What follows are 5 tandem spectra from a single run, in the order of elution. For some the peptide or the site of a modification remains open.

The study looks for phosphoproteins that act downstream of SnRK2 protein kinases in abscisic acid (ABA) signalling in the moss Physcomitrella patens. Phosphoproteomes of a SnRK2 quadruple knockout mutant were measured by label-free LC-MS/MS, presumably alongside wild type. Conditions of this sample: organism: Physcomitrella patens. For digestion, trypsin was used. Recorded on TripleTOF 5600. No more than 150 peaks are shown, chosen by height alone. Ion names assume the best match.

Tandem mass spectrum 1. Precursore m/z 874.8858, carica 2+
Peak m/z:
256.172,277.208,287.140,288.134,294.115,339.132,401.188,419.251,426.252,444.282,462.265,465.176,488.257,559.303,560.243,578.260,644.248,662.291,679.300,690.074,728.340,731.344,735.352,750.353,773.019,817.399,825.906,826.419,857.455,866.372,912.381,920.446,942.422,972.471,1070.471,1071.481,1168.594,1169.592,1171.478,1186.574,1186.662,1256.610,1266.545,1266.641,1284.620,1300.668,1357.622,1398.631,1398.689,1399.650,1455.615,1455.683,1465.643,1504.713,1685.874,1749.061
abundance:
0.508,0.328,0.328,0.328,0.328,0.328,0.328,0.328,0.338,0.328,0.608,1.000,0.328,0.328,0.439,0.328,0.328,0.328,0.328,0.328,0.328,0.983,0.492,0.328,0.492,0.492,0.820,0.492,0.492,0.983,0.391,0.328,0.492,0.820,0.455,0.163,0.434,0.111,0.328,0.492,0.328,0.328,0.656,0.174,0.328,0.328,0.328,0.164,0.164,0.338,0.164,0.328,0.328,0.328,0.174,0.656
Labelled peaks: y2+ +M[+15.9949]Q (294.115); y4+ +NG (465.176); y5+ +L (578.260); y6+ +T (679.300); y8+ +IQ (920.446); b2+ +RV (256.172); b8+ (942.422); b9+ +Q (1070.471); b11+ +TL (1284.620); b12+ +N (1398.631); b13+ +G (1455.683); b13++ (728.340); y6-NH3+ (662.291); y12-CH4SO+ (1266.545); b4-H3PO4+ (488.257); b5-H3PO4+ (559.303); b7-H3PO4+ (731.344); b9-H3PO4+ (972.471); b12-H3PO4+ (1300.668); b14-H3PO4+ (1504.713); a11+ (1256.610); prec-H3PO4++ (825.906); prec-NH3++ (866.372); b9+ 13C (1071.481)
Match: RVYS[+79.9663]AGDIQTLNGM[+15.9949]Q (99%)

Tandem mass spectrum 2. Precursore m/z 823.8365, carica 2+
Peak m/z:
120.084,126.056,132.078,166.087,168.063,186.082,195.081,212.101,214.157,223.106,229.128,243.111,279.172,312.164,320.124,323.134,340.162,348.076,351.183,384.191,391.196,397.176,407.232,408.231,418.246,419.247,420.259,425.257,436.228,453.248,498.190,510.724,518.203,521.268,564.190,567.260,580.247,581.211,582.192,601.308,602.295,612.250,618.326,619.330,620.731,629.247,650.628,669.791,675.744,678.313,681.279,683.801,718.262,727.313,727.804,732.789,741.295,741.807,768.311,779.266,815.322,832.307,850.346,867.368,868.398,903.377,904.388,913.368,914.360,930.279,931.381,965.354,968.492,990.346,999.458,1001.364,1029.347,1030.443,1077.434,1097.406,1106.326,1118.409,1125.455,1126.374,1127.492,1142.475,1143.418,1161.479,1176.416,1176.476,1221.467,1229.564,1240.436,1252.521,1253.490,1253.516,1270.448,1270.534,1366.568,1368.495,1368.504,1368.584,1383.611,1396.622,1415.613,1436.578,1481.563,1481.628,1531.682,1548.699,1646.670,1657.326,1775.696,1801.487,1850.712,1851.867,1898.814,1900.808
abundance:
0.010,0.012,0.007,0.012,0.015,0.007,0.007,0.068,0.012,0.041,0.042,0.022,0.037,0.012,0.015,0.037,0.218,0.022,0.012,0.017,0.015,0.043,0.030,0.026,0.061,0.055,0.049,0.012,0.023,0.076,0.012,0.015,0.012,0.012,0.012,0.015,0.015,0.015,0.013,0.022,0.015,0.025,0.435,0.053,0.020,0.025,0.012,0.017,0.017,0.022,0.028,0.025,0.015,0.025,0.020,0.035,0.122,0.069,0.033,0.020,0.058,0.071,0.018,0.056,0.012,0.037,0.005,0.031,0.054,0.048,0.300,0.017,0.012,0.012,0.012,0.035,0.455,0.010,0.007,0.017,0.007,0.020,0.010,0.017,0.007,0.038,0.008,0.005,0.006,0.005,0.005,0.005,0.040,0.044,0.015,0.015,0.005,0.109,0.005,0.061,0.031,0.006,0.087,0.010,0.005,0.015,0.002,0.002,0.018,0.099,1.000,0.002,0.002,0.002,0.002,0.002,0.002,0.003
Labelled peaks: y1+ +F (166.087); y2+ +L (279.172); y3+ +Q (407.232); y4+ +N (521.268); y5+ +P (618.326); y8+ +HNV (968.492); y10+ +NM[+15.9949] (1229.564); b7+ (930.279); b8+ +V (1029.347); b10+ +PN (1240.436); b10++ (620.731); b11+ +Q (1368.504); b12+ +L (1481.563); b12++ (741.295); y5-NH3+ (601.308); b3-H3PO4+ (320.124); b5-H3PO4+ (581.211); b6-H3PO4+ (718.262); b7-H3PO4+ (832.307); b8-H3PO4+ (931.381); b8-CH4SO+ (965.354); b10-H3PO4+ (1142.475); b11-H3PO4+ (1270.534); b11-H2O++ (675.744); b12-H3PO4+ (1383.611); b12-NH3++ (732.789); a2+ (223.106); prec-NH3++ (815.322); prec+ (1646.670); PN internal (212.101); NQ internal (243.111); PNQ internal (340.162); PNQL internal (453.248); y5+ 13C (619.330)
Match: SYS[+79.9663]NM[+15.9949]HNVPNQLF (50%) / S[+79.9663]YSNM[+15.9949]HNVPNQLF (45%)

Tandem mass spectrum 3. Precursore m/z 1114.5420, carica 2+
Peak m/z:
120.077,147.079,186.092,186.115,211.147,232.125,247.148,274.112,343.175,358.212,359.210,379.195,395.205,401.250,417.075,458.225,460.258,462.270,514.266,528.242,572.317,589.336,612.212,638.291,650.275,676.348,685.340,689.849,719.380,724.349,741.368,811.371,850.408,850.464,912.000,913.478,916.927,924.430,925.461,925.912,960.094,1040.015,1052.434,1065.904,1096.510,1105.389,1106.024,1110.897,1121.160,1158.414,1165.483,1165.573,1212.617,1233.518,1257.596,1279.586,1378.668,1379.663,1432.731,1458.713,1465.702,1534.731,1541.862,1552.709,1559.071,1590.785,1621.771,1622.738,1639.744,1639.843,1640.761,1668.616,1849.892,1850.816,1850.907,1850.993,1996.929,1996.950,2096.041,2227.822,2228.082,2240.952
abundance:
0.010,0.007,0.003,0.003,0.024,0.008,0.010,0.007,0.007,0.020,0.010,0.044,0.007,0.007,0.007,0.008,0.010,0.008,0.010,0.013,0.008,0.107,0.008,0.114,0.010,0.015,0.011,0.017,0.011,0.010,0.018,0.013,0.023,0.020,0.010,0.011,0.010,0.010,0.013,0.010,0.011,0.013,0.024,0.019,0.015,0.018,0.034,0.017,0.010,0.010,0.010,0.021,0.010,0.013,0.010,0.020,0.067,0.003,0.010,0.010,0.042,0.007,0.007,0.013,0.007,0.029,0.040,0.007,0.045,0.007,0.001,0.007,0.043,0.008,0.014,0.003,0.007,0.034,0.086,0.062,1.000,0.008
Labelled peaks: y2+ +VN (232.125); y3+ +F (379.195); y5+ +PI (589.336); y15+ (1590.785); b6+ (638.291); b12+ (1279.586); b13+ +V (1378.668); b14+ +S (1465.702); b15+ +S (1552.709); b16+ +S (1639.744); b18+ +PI (1849.892); b18++ (925.461); b19+ +F (1996.950); b20+ +V (2096.041); y5-NH3+ (572.317); b14-H2O++ (724.349); b15-H2O+ (1534.731); b16-H2O+ (1621.771); b16-NH3+ (1622.738); b16-H2O++ (811.371); b18-NH3++ (916.927); b20-NH3++ (1040.015); prec-NH3++ (1106.024); prec+ (2228.082); PIF internal (358.212); b13+ 13C (1379.663); b16+ 13C (1640.761); b18+ 13C (1850.907)
Match: NSDHALPTTDINVSSSPIFVN (90%)

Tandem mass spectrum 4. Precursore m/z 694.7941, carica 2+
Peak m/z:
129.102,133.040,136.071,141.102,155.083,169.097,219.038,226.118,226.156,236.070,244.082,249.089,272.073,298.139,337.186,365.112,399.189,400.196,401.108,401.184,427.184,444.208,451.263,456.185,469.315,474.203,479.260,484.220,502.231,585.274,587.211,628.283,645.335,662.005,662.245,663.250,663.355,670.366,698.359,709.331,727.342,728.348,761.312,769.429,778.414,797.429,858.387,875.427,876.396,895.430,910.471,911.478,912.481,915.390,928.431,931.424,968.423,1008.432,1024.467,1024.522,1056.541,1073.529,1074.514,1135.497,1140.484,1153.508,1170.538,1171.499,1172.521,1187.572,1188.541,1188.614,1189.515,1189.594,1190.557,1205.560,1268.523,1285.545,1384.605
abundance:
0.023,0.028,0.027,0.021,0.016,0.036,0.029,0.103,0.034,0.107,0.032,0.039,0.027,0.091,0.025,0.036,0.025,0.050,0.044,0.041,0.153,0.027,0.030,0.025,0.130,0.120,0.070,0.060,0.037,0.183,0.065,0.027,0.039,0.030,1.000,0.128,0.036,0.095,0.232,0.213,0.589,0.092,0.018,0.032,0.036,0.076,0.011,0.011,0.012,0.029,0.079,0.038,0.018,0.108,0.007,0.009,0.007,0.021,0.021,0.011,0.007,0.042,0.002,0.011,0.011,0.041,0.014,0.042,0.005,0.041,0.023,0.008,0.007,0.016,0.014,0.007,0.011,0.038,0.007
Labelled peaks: y2+ +C[+57.0215]G (236.070); y3+ +E (365.112); y6+ +PAE (662.245); y7+ +V (761.312); y9+ +PG (915.390); y11+ +PQ (1140.484); b2+ +M[+15.9949]T (249.089); b4+ +PQ (474.203); b6+ +PG (628.283); b7+ +V (727.342); b9+ +PA (895.430); b10+ +E (1024.467); b11+ +E (1153.508); b4-H2O+ (456.185); b7-H2O+ (709.331); b11-H2O+ (1135.497); PA-CO internal (141.102); PG internal (155.083); PA internal (169.097); PQ internal (226.118); PAE internal (298.139); PAEE internal (427.184); PQPGV internal (479.260); PAEEC[+57.0215] internal (587.211); y6+ 13C (663.250); b7+ 13C (728.348)
Match: M[+15.9949]TPQPGVPAEEC[+57.0215]G (99%)

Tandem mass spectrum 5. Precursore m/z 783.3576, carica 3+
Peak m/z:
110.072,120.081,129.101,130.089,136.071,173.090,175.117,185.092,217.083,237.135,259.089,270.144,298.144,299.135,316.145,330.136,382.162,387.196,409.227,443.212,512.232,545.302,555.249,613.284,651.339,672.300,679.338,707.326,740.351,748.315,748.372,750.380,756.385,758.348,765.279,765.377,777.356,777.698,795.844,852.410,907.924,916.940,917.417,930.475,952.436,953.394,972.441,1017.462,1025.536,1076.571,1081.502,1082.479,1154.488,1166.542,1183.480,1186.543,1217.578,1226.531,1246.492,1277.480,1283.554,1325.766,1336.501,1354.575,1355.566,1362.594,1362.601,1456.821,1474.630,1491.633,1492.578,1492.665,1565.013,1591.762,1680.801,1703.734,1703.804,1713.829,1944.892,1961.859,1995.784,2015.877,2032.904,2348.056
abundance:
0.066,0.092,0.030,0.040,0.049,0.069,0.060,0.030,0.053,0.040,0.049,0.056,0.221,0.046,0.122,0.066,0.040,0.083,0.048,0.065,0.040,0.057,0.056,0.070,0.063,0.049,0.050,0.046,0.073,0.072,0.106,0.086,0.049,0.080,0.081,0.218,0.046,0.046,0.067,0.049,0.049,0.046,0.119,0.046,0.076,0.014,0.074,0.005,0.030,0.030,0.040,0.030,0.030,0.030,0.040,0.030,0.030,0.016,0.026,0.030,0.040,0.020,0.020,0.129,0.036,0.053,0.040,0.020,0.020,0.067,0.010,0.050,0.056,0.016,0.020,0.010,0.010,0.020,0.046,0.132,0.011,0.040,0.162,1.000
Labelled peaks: y1+ +R (175.117); y4+ +EQL (545.302); y5+ +C[+305.0682] (953.394); y8+ +TTQ (1283.554); y9+ +A (1354.575); y10+ +H (1491.633); y11++ +V (795.844); y12+ +L (1703.804); y12++ (852.410); y14+ +EE (1961.859); y15+ +A (2032.904); b3+ +DSL (316.145); b7+ (758.348); y10-NH3+ (1474.630); y13-H2O++ (907.924); y14-H2O++ (972.441); y15-NH3+ (2015.877); b3-H2O+ (298.144); b7-H2O+ (740.351); prec-H2O+++ (777.356); prec+ (2348.056); LAEE internal (443.212); imm H (110.072)
Match: DSLAEELVHATTQC[+305.0682]EQLR (90%)